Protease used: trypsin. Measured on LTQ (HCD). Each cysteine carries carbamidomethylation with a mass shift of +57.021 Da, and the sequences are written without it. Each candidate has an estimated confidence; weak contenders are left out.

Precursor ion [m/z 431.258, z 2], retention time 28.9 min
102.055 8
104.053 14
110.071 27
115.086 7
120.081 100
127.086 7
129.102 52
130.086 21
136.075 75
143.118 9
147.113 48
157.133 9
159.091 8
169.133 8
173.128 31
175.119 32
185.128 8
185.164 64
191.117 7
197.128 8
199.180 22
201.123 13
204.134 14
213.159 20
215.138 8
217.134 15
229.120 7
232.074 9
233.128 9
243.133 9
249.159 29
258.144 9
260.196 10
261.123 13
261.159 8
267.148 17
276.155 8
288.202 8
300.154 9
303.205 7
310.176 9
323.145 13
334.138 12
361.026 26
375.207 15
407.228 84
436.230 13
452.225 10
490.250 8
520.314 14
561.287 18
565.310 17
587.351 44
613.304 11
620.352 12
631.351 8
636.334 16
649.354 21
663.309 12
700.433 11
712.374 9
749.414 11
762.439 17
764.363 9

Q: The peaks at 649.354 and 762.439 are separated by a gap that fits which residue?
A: The spacing of 113.085 matches leucine or isoleucine (L/I), whose residue mass is 113.084.

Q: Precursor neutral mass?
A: 860.501 Da. Working: subtract the proton mass 1.00728 from the m/z, then multiply by 2.

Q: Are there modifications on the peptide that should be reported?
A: Yes, the peptide carries oxidation on M4.

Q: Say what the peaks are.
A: 147.113: y1, 260.196: y2, 520.314: y4, 649.354: y5, 762.439: y6, 213.159: b2, 129.102: y1-H2O, 130.086: y1-NH3, 631.351: y5-H2O, 185.164: a2, 102.055: immonium E, 104.053: immonium M

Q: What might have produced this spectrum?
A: VIEM(+15.99)LIK (near certain)

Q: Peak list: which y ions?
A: y1, y2, y4, y5 and y6.

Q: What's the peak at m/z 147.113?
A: You are looking at y1 at m/z 147.113, which corresponds to the last residue (K), charge 1+.